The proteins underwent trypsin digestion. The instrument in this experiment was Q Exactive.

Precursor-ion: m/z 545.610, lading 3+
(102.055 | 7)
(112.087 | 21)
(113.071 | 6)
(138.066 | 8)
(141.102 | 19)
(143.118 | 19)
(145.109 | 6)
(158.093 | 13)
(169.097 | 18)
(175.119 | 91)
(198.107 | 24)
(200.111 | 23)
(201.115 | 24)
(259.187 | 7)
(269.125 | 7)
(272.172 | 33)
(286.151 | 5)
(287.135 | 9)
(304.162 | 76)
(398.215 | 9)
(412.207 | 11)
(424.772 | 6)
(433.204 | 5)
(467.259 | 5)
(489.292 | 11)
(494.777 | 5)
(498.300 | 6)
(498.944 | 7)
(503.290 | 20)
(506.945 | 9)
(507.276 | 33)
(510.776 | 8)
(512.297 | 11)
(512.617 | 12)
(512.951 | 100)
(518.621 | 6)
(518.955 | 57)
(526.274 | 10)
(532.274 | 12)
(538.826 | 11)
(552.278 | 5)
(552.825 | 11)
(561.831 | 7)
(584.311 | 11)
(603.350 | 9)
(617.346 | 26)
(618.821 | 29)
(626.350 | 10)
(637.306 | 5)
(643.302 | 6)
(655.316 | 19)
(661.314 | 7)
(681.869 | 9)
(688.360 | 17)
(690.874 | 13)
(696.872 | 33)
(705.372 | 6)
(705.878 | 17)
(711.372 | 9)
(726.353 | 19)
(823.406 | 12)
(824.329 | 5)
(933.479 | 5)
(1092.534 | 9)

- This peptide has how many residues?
  Its length is 10 residues.

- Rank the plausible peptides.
  [iTRAQ4plex]-RS[Phospho]FSK[iTRAQ4plex]EVEER (prob. 90%); alternatively [iTRAQ4plex]-RSFS[Phospho]K[iTRAQ4plex]EVEER (prob. 10%)

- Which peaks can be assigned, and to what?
  102.055 imm E, 112.087 imm R-NH3, 145.109 cleaved tag, 158.093 y1-NH3, 175.119 y1, 286.151 y2-H2O, 287.135 y2-NH3, 304.162 y2, 433.204 y3, 467.259 y6 2+, 503.290 b6-H3PO4 2+, 510.776 y7 2+, 512.951 p-H3PO4 3+, 532.274 y4, 552.278 b6 2+, 552.825 b7-H3PO4 2+, 584.311 y8 2+, 617.346 b8-H3PO4 2+, 618.821 y9-H3PO4 2+, 643.302 y5-H2O, 661.314 y5, 681.869 b9-H3PO4 2+